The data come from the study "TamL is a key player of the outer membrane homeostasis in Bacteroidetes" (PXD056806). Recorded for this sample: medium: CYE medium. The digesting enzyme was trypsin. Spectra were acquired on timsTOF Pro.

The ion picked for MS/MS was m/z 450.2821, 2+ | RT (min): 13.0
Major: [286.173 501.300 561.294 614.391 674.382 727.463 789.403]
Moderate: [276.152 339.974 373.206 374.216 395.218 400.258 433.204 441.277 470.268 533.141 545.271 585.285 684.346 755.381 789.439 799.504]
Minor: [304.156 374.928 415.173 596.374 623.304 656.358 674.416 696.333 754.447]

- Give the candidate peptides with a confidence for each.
  1) TALIKPEK (high, 99%)

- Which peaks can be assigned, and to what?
  276.152 (y_2), 286.173 (b_3), 373.206 (y_3), 441.277 (p-H2O++), 501.300 (y_4), 596.374 (y_5-H2O), 614.391 (y_5), 727.463 (y_6)